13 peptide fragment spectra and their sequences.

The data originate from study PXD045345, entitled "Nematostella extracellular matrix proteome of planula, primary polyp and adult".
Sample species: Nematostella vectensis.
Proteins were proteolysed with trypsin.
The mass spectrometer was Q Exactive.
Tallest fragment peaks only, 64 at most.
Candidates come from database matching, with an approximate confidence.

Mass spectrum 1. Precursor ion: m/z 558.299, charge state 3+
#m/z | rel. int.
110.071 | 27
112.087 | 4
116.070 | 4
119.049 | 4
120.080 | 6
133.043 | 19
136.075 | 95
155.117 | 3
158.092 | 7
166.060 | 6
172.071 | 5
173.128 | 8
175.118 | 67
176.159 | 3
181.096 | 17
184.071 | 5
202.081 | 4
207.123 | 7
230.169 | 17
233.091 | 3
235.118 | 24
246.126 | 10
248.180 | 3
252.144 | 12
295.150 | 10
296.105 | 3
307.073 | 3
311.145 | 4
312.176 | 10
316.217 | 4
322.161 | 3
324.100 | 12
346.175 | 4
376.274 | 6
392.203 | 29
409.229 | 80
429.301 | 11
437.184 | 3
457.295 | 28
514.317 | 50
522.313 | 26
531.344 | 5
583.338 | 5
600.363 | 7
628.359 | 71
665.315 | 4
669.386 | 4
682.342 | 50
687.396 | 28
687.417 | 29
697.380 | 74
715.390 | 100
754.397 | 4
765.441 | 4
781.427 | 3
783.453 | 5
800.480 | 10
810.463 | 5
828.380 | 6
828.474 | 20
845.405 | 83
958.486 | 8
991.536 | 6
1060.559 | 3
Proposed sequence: [TMT6plex]-NLGNSIYC[Carbamidomethyl]LPHR
Match confidence: 0.99
Could also be: none
Peak labels: 715.390 [b5]; 136.075 [imm. Y]; 845.405 [y6]; 409.229 [y3]; 697.380 [b5-H2O]; 628.359 [b4]; 175.118 [y1]; 514.317 [b3]; 682.342 [y5]; 392.203 [y3-NH3]; 687.396 [a5]; 457.295 [b2]; 110.071 [imm. H]; 522.313 [y4]; 235.118 [int(PH)]; 828.474 [b6]; 133.043 [imm. C(cam)]; 230.169 [intact tag]; 324.100 [int(YC[Carbamidomethyl])]; 429.301 [a2]; 800.480 [a6]; 312.176 [y2]; 295.150 [y2-NH3]; 958.486 [y7]; 207.123 [int(PH-CO)]; 600.363 [a4]; 158.092 [y1-NH3]; 991.536 [b7]; 828.380 [y6-NH3]; 184.071 [int(NS-H2O)]; 810.463 [b6-H2O]; 172.071 [int(GN)]; 665.315 [y5-NH3]; 202.081 [int(NS)]; 112.087 [imm. R-NH3]; 316.217 [a1]; 296.105 [int(YC[Carbamidomethyl]-CO)]; 437.184 [int(IYC[Carbamidomethyl])]

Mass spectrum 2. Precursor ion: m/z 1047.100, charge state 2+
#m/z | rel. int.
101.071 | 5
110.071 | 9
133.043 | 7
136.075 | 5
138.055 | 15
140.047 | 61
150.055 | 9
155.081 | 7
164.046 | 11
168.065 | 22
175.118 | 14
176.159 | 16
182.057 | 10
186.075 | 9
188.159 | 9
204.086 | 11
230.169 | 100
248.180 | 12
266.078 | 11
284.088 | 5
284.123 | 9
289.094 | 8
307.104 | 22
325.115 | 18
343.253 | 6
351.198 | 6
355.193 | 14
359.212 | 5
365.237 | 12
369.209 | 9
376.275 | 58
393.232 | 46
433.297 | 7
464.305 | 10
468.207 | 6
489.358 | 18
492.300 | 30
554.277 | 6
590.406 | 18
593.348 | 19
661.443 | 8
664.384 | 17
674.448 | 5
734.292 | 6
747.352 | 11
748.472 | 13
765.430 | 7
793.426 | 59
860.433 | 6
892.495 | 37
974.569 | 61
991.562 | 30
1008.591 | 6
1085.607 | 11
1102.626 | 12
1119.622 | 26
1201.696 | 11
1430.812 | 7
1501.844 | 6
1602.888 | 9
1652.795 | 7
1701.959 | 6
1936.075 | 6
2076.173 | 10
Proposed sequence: [TMT6plex]-YVTAEVVQPESATIK[TMT6plex]
Match confidence: 0.99
Could also be: none
Peak labels: 230.169 [intact tag]; 974.569 [y7]; 793.426 [b5]; 376.275 [y1]; 393.232 [b1]; 892.495 [b6]; 492.300 [b2]; 991.562 [b7]; 1119.622 [b8]; 593.348 [b3]; 590.406 [y3]; 489.358 [y2]; 664.384 [b4]; 748.472 [y5]; 1102.626 [y8]; 365.237 [a1]; 1201.696 [y9]; 1085.607 [y8-NH3]; 464.305 [a2]; 661.443 [y4]; 765.430 [a5]; 101.071 [imm. Q]; 136.075 [imm. Y]

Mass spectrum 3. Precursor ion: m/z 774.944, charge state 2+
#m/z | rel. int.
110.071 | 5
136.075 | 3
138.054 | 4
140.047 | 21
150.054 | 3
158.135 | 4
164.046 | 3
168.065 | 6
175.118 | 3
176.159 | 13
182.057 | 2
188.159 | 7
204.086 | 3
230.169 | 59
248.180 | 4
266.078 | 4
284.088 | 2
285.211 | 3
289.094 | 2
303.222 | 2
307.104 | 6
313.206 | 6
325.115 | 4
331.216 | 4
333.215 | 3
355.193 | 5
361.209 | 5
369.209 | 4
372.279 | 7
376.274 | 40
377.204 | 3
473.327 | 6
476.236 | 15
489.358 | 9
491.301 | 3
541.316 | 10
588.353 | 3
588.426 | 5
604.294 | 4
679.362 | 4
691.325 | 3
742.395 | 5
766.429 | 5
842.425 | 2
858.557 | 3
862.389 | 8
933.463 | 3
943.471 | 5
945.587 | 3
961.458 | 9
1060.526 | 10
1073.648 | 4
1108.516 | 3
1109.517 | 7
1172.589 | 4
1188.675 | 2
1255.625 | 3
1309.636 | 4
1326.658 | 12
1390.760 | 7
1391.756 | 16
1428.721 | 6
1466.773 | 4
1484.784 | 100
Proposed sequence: [TMT6plex]-MDQSGNVVIK[TMT6plex]
Match confidence: 0.99
Could also be: none
Peak labels: 230.169 [intact tag]; 376.274 [y1]; 476.236 [b2]; 1060.526 [b8]; 961.458 [b7]; 489.358 [y2]; 862.389 [b6]; 588.426 [y3]; 766.429 [prec-NH3^2+]; 361.209 [b1]; 604.294 [b3]; 1073.648 [y8]; 933.463 [a7]; 945.587 [y7]; 858.557 [y6]; 333.215 [a1]; 691.325 [b4]; 1188.675 [y9]

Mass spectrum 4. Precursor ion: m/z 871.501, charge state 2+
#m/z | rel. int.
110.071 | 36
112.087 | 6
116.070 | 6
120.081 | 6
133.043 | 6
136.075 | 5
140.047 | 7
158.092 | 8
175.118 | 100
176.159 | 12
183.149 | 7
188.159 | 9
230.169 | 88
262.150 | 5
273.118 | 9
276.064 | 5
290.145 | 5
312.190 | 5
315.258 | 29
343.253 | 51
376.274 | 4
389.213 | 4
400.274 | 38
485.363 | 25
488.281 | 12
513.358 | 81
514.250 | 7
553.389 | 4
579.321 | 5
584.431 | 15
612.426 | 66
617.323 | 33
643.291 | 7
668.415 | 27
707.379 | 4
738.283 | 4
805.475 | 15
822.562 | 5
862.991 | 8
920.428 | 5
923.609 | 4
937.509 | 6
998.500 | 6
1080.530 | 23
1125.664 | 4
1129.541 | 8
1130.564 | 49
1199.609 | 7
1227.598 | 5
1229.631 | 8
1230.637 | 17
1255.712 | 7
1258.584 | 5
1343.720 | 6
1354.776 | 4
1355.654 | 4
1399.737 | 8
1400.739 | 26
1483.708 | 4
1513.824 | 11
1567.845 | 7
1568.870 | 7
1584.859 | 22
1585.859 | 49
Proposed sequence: [TMT6plex]-LGLVPLTSDEVVDR
Match confidence: 0.99
Could also be: none
Peak labels: 175.118 [y1]; 230.169 [intact tag]; 513.358 [b3]; 612.426 [b4]; 343.253 [b1]; 1130.564 [y10]; 400.274 [b2]; 617.323 [y5]; 315.258 [a1]; 485.363 [a3]; 584.431 [a4]; 488.281 [y4]; 273.118 [y2-NH3]; 1399.737 [y13]; 1229.631 [y11]; 158.092 [y1-NH3]; 514.250 [int(PLTSD)]; 643.291 [int(PLTSDE)]; 112.087 [imm. R-NH3]; 822.562 [b6]; 920.428 [y8]; 290.145 [y2]; 312.190 [int(PLT)]; 1125.664 [b9]; 923.609 [b7]; 389.213 [y3]

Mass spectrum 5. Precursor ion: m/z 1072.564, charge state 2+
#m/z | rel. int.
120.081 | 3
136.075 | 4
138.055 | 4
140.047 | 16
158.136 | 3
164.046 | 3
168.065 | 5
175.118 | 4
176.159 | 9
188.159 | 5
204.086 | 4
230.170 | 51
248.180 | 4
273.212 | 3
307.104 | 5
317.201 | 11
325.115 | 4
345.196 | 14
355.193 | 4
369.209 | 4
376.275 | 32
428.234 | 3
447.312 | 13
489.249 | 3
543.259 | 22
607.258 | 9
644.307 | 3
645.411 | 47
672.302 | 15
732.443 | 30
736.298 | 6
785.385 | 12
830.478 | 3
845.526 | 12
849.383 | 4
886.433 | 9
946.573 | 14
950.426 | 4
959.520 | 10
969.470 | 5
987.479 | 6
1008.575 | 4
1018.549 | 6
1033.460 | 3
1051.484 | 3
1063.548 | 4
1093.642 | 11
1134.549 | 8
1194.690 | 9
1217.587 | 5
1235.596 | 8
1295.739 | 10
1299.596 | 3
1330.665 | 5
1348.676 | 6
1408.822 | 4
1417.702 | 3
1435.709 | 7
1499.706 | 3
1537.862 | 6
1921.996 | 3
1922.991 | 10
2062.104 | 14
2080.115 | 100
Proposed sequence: [TMT6plex]-DM[Oxidation]DELTTFTLSPTAK[TMT6plex]
Match confidence: 0.99
Could also be: none
Peak labels: 230.170 [intact tag]; 645.411 [y4]; 376.275 [y1]; 732.443 [y5]; 543.259 [b3-CH4SO]; 672.302 [b4-CH4SO]; 946.573 [y7]; 345.196 [b1]; 447.312 [y2]; 785.385 [b5-CH4SO]; 845.526 [y6]; 317.201 [a1]; 1093.642 [y8]; 1295.739 [y10]; 1194.690 [y9]; 886.433 [b6-CH4SO]; 607.258 [b3]; 1235.596 [b9-CH4SO]; 1134.549 [b8-CH4SO]; 1435.709 [b11-CH4SO]; 987.479 [b7-CH4SO]; 1537.862 [y12]; 736.298 [b4]; 1348.676 [b10-CH4SO]; 849.383 [b5]; 1408.822 [y11]; 950.426 [b6]; 1063.548 [prec-H2O^2+]; 1499.706 [b11]; 120.081 [imm. F]; 1033.460 [b7-H2O]; 1051.484 [b7]; 1299.596 [b9]; 428.234 [b2-CH4SO]

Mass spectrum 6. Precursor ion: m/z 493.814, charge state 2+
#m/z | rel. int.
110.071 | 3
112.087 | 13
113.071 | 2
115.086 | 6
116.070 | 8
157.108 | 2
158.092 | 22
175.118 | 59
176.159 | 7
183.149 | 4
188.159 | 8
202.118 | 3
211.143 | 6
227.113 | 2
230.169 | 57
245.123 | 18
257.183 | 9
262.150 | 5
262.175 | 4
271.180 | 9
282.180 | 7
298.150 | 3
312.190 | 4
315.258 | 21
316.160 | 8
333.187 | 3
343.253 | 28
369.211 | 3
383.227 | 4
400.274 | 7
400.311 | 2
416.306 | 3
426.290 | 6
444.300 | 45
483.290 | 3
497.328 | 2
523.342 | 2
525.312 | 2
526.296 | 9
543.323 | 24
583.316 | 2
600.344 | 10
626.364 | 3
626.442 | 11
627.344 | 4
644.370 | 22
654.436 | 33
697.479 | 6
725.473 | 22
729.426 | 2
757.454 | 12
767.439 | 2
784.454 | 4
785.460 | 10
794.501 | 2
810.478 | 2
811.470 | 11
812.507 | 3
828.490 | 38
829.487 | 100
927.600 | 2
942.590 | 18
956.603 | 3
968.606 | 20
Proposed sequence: [TMT6plex]-ITPLASR
Match confidence: 0.99
Could also be: none
Peak labels: 175.118 [y1]; 230.169 [intact tag]; 444.300 [b2]; 654.436 [b4]; 343.253 [b1]; 543.323 [y5]; 725.473 [b5]; 158.092 [y1-NH3]; 644.370 [y6]; 315.258 [a1]; 245.123 [y2-NH3]; 112.087 [imm. R-NH3]; 626.442 [a4]; 526.296 [y5-NH3]; 316.160 [y3-NH3]; 282.180 [int(PLA)]; 697.479 [a5]; 211.143 [int(PL)]; 426.290 [b2-H2O]; 262.150 [y2]; 183.149 [int(PL-CO)]; 383.227 [int(TPLA)]; 312.190 [int(TPL)]; 627.344 [y6-NH3]; 333.187 [y3]; 812.507 [b6]; 416.306 [a2]; 369.211 [int(PLAS)]; 626.364 [y6-H2O]; 157.108 [y1-H2O]; 523.342 [b3-H2O]; 525.312 [y5-H2O]; 794.501 [b6-H2O]

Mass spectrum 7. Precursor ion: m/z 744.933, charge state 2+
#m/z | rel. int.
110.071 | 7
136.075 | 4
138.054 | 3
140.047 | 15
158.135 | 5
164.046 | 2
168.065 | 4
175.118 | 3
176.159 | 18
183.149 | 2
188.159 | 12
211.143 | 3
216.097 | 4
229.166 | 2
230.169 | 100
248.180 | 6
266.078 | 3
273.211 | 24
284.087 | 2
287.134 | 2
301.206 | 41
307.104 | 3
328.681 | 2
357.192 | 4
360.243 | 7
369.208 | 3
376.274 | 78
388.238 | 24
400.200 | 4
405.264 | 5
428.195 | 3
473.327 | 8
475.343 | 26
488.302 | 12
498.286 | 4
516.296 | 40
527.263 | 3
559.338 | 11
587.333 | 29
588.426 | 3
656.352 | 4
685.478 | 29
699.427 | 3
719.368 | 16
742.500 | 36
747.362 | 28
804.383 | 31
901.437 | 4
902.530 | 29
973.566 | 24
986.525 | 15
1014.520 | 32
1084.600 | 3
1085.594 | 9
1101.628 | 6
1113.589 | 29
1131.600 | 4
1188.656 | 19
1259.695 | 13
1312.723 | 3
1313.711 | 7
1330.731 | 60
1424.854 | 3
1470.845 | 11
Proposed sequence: [TMT6plex]-ASQAC[Carbamidomethyl]GPLVK[TMT6plex]
Match confidence: 0.99
Could also be: none
Peak labels: 230.169 [intact tag]; 376.274 [y1]; 301.206 [b1]; 516.296 [b3]; 742.500 [y5]; 1014.520 [b8]; 804.383 [b6]; 685.478 [y4]; 587.333 [b4]; 1113.589 [b9]; 902.530 [y6]; 747.362 [b5]; 475.343 [y2]; 388.238 [b2]; 973.566 [y7]; 273.211 [a1]; 1188.656 [y9]; 719.368 [a5]; 986.525 [a8]; 488.302 [a3]; 559.338 [a4]; 1085.594 [a9]; 360.243 [a2]; 1101.628 [y8]; 216.097 [int(SQ)]; 901.437 [b7]; 498.286 [b3-H2O]; 1084.600 [y8-NH3]; 588.426 [y3]; 428.195 [int(C[Carbamidomethyl]GPL)]; 211.143 [int(PL)]; 183.149 [int(PL-CO)]; 287.134 [int(SQA)]

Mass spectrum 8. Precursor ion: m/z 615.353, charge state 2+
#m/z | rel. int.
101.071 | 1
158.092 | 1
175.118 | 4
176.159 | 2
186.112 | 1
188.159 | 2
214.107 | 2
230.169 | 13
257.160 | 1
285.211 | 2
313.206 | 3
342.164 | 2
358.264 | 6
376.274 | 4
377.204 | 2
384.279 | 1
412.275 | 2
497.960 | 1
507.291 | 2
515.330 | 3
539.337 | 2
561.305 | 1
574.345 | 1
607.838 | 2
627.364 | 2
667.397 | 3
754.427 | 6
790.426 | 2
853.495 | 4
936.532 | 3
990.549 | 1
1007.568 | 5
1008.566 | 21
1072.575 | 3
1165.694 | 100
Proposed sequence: [TMT6plex]-M[Oxidation]VSGAYK[TMT6plex]
Match confidence: 0.90
Could also be: none
Peak labels: 230.169 [intact tag]; 358.264 [y1-H2O]; 754.427 [y5]; 376.274 [y1]; 853.495 [y6]; 667.397 [y4]; 377.204 [b1]; 539.337 [y2]; 412.275 [b2-CH4SO]; 627.364 [b5-CH4SO]; 790.426 [b6-CH4SO]

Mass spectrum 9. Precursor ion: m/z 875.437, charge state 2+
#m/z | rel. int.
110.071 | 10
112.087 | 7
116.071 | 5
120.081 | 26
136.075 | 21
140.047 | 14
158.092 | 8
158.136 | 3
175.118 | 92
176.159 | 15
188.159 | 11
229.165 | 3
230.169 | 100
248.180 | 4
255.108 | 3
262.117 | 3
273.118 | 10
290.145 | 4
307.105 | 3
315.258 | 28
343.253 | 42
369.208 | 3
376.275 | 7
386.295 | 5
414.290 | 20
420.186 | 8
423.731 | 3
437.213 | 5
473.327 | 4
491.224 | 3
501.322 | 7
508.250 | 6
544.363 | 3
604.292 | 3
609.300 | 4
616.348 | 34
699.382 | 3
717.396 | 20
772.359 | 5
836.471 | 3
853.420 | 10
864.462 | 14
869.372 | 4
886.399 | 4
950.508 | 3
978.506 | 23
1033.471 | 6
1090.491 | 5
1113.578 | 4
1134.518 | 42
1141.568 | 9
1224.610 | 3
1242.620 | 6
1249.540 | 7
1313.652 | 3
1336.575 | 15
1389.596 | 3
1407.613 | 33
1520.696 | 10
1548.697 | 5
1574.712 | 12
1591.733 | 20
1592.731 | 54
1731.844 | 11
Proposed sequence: [TMT6plex]-LASDTFNYTAFDR
Match confidence: 0.99
Could also be: none
Peak labels: 230.169 [intact tag]; 175.118 [y1]; 1134.518 [y9]; 343.253 [b1]; 616.348 [b4]; 1407.613 [y12]; 315.258 [a1]; 120.081 [imm. F]; 978.506 [b7]; 136.075 [imm. Y]; 717.396 [b5]; 414.290 [b2]; 1336.575 [y11]; 864.462 [b6]; 273.118 [y2-NH3]; 1141.568 [b8]; 158.092 [y1-NH3]; 420.186 [y3-NH3]; 1249.540 [y10]; 501.322 [b3]; 112.087 [imm. R-NH3]; 508.250 [y4]; 1242.620 [b9]; 1033.471 [y8]; 772.359 [y6]; 386.295 [a2]; 437.213 [y3]; 290.145 [y2]; 609.300 [y5]; 869.372 [y7-NH3]; 473.327 [a3]; 886.399 [y7]; 1113.578 [a8]; 836.471 [a6]; 262.117 [int(FN)]; 1313.652 [b10]; 1224.610 [b9-H2O]; 491.224 [y4-NH3]; 699.382 [b5-H2O]; 950.508 [a7]; 1389.596 [y12-H2O]

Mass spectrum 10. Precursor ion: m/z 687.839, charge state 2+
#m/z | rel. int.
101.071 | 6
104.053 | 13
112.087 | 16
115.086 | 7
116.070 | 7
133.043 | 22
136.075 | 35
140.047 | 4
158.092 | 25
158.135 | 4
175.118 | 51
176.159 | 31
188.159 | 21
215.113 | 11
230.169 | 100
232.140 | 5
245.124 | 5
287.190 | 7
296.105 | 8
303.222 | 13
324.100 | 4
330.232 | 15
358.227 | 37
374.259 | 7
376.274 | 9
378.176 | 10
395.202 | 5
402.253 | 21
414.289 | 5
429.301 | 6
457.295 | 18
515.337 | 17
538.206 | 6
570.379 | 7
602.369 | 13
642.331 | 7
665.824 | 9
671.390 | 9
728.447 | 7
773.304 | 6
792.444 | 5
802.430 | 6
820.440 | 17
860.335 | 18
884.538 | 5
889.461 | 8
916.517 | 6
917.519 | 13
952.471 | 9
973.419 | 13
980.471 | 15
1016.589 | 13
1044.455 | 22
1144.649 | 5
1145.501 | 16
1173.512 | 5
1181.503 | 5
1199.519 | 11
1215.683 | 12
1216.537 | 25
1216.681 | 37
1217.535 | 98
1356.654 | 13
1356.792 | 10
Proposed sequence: [TMT6plex]-TALSSMC[Carbamidomethyl]YGR
Match confidence: 0.99
Could also be: none
Peak labels: 230.169 [intact tag]; 175.118 [y1]; 136.075 [imm. Y]; 158.092 [y1-NH3]; 1044.455 [y9]; 133.043 [imm. C(cam)]; 402.253 [b2]; 860.335 [y7]; 820.440 [b6]; 515.337 [b3]; 112.087 [imm. R-NH3]; 980.471 [b7]; 303.222 [a1]; 973.419 [y8]; 602.369 [b4]; 104.053 [imm. M]; 215.113 [y2-NH3]; 378.176 [y3-NH3]; 671.390 [b5-H2O]; 952.471 [a7]; 374.259 [a2]; 538.206 [y4-NH3]; 773.304 [y6]; 802.430 [b6-H2O]; 232.140 [y2]; 395.202 [y3]; 792.444 [a6]

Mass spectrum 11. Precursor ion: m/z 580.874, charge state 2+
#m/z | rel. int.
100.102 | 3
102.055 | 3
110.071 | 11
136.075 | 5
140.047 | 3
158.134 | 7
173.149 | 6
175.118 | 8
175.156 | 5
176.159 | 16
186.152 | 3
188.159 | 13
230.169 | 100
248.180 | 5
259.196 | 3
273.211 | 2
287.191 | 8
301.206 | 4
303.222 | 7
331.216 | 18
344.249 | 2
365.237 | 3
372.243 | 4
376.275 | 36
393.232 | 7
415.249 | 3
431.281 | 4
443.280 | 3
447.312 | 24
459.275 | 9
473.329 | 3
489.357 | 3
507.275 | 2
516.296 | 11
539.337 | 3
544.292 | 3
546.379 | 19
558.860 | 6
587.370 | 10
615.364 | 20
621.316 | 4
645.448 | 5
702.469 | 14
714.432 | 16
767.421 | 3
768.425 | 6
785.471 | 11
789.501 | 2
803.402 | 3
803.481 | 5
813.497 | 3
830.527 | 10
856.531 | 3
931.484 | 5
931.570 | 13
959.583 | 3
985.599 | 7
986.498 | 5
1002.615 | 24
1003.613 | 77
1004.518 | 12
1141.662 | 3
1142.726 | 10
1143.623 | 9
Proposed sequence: [TMT6plex]-TQGVVAK[TMT6plex]
Match confidence: 0.99
Could also be: none
Peak labels: 230.169 [intact tag]; 376.275 [y1]; 447.312 [y2]; 615.364 [b4]; 546.379 [y3]; 331.216 [b1]; 714.432 [b5]; 702.469 [y5]; 785.471 [b6]; 516.296 [b3]; 830.527 [y6]; 587.370 [a4]; 459.275 [b2]; 303.222 [a1]; 645.448 [y4]; 431.281 [a2]; 813.497 [y6-NH3]

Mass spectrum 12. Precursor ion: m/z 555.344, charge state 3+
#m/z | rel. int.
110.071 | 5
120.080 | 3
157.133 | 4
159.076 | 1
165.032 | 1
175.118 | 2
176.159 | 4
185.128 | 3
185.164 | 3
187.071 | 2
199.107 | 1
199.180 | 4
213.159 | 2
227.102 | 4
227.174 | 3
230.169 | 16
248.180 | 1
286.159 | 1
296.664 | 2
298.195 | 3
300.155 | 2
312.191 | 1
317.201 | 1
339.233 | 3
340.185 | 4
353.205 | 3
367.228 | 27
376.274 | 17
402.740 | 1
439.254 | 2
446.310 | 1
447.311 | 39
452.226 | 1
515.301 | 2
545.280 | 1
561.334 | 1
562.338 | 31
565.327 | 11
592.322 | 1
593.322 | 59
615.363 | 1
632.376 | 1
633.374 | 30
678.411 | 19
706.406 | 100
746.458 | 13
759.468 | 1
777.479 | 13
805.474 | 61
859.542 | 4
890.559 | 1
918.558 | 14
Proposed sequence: [TMT6plex]-HPEIVLLADAK[TMT6plex]
Match confidence: 0.99
Could also be: none
Peak labels: 706.406 [b4]; 805.474 [b5]; 593.322 [b3]; 447.311 [y2]; 562.338 [y3]; 633.374 [y4]; 367.228 [b1]; 678.411 [a4]; 376.274 [y1]; 230.169 [intact tag]; 918.558 [b6]; 777.479 [a5]; 746.458 [y5]; 565.327 [a3]; 110.071 [imm. H]; 340.185 [int(PEI)]; 199.180 [int(LL-CO)]; 859.542 [y6]; 157.133 [int(LA-CO)]; 227.102 [int(PE)]; 185.164 [int(IV-CO)]; 227.174 [int(LL)]; 339.233 [a1]; 185.128 [int(LA)]; 213.159 [int(IV)]; 187.071 [int(AD)]; 300.155 [int(LAD)]; 439.254 [int(PEIV)]; 615.363 [y4-H2O]; 159.076 [int(AD-CO)]; 890.559 [a6]; 199.107 [int(PE-CO)]

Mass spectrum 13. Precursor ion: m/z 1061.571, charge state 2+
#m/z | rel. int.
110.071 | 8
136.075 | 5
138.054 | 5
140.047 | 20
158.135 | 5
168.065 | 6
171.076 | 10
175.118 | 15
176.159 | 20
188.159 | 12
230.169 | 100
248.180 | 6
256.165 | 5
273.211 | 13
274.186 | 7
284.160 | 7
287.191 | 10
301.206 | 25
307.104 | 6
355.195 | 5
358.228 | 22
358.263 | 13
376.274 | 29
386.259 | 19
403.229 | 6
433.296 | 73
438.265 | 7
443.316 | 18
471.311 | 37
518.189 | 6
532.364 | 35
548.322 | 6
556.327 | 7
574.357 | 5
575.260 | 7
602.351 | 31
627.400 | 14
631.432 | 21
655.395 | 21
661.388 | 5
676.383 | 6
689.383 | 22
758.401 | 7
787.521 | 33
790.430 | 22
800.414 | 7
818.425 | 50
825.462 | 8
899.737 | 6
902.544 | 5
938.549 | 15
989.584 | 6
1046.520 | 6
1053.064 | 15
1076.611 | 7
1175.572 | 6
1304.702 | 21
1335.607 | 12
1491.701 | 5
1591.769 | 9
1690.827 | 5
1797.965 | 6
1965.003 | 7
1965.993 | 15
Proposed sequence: [TMT6plex]-AGLMSEPMSSDGVVVGK[TMT6plex]
Match confidence: 0.99
Could also be: none
Peak labels: 230.169 [intact tag]; 433.296 [y2]; 818.425 [b6]; 471.311 [b3]; 532.364 [y3]; 787.521 [y6]; 602.351 [b4]; 376.274 [y1]; 301.206 [b1]; 358.228 [b2]; 790.430 [a6]; 689.383 [b5]; 1304.702 [y11]; 631.432 [y4]; 443.316 [a3]; 273.211 [a1]; 358.263 [y1-H2O]; 1335.607 [b11]; 1076.611 [y9]; 800.414 [b6-H2O]; 1046.520 [b8]; 989.584 [y8]; 518.189 [int(PMSSD)]; 256.165 [int(GVV)]; 661.388 [a5]; 574.357 [a4]; 902.544 [y7]; 1491.701 [b13]